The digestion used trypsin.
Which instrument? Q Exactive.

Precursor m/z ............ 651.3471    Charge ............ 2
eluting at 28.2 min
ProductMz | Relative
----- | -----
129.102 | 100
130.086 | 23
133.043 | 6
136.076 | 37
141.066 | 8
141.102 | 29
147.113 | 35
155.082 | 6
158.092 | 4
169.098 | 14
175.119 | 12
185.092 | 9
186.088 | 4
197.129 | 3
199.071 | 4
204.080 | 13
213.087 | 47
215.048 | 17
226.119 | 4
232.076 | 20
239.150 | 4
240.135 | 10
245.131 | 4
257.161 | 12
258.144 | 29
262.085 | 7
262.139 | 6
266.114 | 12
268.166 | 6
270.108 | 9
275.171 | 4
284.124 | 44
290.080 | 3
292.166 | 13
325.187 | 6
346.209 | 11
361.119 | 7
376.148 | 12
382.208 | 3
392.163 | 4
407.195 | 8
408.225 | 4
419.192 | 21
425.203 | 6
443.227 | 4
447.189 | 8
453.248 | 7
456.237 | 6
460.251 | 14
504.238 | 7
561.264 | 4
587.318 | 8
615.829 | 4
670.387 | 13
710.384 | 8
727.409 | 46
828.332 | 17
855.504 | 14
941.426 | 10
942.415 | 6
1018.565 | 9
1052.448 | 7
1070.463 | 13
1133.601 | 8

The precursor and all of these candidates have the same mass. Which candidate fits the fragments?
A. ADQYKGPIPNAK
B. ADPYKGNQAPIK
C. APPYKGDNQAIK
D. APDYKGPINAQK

Select D (APDYKGPINAQK). The b and y ions that match come to 2 for A, 8 for B, 4 for C and 13 for D.

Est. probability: 99%
What each peak is:
y1-18 129.10
y1-17 130.09
immonium Y 136.08
a2 141.10
y1 147.11
int. GP 155.08
int. NA-28 158.09
b2 169.10
int. PD-28 185.09
int. NA 186.09
int. PD 213.09
y2-18 257.16
y2-17 258.14
b3-18 266.11
int. GPI 268.17
y2 275.17
b3 284.12
int. YK 292.17
int. PIN 325.19
y3 346.21
int. PDY 376.15
int. GPIN 382.21
int. DYK 407.20
a4 419.19
y4-17 443.23
b4 447.19
y4 460.25
int. PDYKG 561.26
y11(2+) 615.83
y6 670.39
y7-17 710.38
y7 727.41
y8 855.50
y9 1018.57
y10 1133.60